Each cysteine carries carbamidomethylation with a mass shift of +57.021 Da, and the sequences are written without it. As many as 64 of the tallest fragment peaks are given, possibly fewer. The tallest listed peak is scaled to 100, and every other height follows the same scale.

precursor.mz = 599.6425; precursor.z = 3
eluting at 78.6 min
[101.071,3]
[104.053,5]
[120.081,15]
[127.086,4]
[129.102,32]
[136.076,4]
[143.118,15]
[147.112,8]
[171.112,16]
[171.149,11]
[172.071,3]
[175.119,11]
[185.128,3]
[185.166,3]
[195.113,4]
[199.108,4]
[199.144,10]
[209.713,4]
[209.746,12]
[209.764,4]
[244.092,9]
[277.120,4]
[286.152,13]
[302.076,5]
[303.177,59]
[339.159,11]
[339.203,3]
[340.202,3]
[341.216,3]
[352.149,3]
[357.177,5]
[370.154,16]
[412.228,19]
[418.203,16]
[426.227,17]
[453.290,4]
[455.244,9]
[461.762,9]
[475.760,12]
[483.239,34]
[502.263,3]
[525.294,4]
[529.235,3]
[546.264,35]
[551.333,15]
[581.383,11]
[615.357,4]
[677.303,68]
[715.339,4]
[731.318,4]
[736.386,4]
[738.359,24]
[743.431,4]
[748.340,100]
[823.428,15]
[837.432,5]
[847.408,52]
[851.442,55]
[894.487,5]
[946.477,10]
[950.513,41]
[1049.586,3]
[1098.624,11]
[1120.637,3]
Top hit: MTHLPTGIVVAMQDQR
Match confidence: 99%
Next best: none in contention
Formula: C76H129N23O23S2
Backbone bonds with an ion: 11 of 15
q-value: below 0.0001
Neutral mass: 1795.906 Da
Assigned peaks: 101.071 Imm-Q | 104.053 Imm-M | 143.118 int(GI-CO) | 171.112 int(GI) | 171.149 int(VV-CO) | 175.119 y1 | 199.108 int(PT) | 199.144 int(VV) | 244.092 int(QD) | 286.152 y2-NH3 | 303.177 y2 | 339.159 y5²⁺ | 370.154 b3 | 418.203 y3 | 426.227 b8²⁺ | 455.244 a4 | 475.760 b9²⁺ | 483.239 b4 | 525.294 b10²⁺ | 529.235 y4-NH3 | 546.264 y4 | 677.303 y5 | 731.318 y6-NH3 | 738.359 b7 | 748.340 y6 | 847.408 y7 | 851.442 b8 | 946.477 y8 | 950.513 b9 | 1049.586 b10

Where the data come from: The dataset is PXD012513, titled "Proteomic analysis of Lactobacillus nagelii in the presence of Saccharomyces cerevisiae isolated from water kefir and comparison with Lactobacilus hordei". Sample conditions: organism: Liquorilactobacillus hordei; strain: TMW 1.1822; material: whole culture cells; treatment: none (single culture); time: 10 hour; medium: water kefir medium. Peptides were generated by digestion with trypsin. Setup: Q Exactive HF, HCD.